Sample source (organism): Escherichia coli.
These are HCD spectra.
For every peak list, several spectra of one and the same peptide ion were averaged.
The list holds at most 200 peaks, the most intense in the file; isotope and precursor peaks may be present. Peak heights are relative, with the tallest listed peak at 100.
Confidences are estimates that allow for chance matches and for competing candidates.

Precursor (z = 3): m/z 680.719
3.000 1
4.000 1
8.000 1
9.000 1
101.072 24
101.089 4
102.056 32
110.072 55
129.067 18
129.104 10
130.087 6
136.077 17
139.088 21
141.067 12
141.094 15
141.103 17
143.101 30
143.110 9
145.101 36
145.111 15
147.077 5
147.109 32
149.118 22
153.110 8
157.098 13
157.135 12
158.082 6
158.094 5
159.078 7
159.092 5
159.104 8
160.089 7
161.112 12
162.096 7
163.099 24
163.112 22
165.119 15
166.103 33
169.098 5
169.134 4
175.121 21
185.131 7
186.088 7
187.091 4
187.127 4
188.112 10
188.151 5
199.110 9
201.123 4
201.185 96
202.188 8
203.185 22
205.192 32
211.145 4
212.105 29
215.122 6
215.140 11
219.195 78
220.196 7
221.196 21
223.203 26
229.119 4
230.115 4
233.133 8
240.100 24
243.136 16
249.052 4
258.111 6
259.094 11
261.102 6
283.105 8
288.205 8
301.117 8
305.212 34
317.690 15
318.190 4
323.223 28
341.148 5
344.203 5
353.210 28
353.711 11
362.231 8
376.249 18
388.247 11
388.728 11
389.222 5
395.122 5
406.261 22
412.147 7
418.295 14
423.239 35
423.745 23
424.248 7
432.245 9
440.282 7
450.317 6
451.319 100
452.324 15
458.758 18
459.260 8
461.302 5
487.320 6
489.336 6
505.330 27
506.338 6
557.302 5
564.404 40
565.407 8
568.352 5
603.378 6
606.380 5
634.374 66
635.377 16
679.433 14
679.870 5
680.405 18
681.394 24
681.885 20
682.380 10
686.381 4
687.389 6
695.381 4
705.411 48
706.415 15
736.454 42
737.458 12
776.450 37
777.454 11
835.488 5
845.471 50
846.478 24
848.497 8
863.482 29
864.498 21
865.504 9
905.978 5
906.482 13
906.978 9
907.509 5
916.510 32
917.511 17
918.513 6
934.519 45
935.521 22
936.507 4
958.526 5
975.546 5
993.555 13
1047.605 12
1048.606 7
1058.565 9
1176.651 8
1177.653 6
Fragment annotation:
  101.072 immonium Q
  102.056 immonium E
  212.105 int(AAS-H2O)
  230.115 int(AAS)
  301.117 int(QGD)
  305.212 whole tag
  406.261 b1
  451.319 y1
  452.324 y1 13C
  487.320 b2-H2O
  505.330 b2
  506.338 b2 13C
  564.404 y2
  565.407 y2 13C
  606.380 a3
  634.374 b3
  635.377 b3 13C
  695.381 y11-NH3++
  705.411 b4
  706.415 b4 13C
  736.454 y4
  737.458 y4 13C
  776.450 b5
  777.454 b5 13C
  835.488 a6
  845.471 b6-H2O
  846.478 b6-H2O 13C
  863.482 b6
  864.498 b6 13C
  865.504 b6 13C2
  916.510 b7-H2O
  917.511 b7-H2O 13C
  918.513 b7-H2O 13C2
  934.519 b7
  935.521 b7 13C
  975.546 y6-H2O
  993.555 y6
  1047.605 b8
  1048.606 b8 13C
  1176.651 b9
  1177.653 b9 13C
Possible sequences:
* (+304.21)-TVEAASALEQGDLK(+304.21) | confident
Mods: an iTRAQ 8-plex tag on the N-terminus and an iTRAQ 8-plex tag on K14; Intensity explained: 39%; Bond coverage: 12 of 13; Protein's organism: Escherichia coli